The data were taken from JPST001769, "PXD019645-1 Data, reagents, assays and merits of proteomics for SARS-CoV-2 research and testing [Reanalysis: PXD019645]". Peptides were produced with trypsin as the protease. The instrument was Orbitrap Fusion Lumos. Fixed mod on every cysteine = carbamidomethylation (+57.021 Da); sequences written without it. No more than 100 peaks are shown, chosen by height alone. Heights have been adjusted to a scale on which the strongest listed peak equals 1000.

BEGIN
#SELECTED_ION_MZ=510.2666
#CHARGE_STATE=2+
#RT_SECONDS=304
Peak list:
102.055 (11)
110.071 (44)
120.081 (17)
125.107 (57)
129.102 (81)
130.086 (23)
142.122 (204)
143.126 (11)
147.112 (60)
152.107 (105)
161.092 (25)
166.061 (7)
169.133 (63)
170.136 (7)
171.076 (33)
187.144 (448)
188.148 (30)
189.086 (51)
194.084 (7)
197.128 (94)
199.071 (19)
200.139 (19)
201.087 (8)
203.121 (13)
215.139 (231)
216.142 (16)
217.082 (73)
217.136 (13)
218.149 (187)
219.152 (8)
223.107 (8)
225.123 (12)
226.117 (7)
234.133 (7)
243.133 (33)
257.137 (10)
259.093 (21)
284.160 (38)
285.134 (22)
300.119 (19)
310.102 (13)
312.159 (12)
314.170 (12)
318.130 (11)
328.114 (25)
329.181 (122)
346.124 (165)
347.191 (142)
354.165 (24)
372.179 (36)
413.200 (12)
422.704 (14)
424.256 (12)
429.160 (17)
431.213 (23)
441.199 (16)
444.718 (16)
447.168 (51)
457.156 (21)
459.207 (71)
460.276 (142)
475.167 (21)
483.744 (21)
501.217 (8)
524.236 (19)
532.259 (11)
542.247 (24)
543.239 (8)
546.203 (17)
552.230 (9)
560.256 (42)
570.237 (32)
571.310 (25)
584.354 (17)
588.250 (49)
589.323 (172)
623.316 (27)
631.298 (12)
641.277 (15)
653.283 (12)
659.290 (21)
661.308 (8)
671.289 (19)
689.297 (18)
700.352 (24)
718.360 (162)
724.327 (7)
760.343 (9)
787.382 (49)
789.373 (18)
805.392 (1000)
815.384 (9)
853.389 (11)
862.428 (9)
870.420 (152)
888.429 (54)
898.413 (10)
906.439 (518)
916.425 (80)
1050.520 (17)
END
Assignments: imm. E (102.055); y1-18 (129.102); y1-17 (130.086); y1 (147.112); internal TS-28 (161.092); internal TS-18 (171.076); a2 (187.144); a2 13C (188.148); internal TS (189.086); b2-18 (197.128); internal SE-18 (199.071); y2-18 (200.139); internal EA (201.087); b2 (215.139); b2 13C (216.142); internal SE (217.082); y2 (218.149); y2 13C (219.152); internal EI-18 (225.123); internal EI (243.133); internal EE (259.093); b3-18 (284.160); internal TSE-18 (300.119); internal IEA (314.170); internal TSE (318.130); internal SEE-18 (328.114); y3-18 (329.181); internal SEE (346.124); y3 (347.191); b4-18 (413.200); b4 (431.213); y8-18^2 (444.718); internal TSEE (447.168); internal SEEI (459.207); y4 (460.276); internal EEIE (501.217); a5 (532.259); b5-18 (542.247); b5 (560.256); y5-18 (571.310); y5 (589.323); y6-18 (700.352); y6 (718.360); y7-18 (787.382); y7 (805.392); y8-18 (888.429); y8 (906.439)
Match: LTSEEIEAK
Reliability: 99%
Formula: C43H74N10O18
Precursor error: +0.4 ppm
Matched intensity: 76%
Bond coverage: 8 of 8
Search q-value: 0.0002
Neutral mass: 1018.519 Da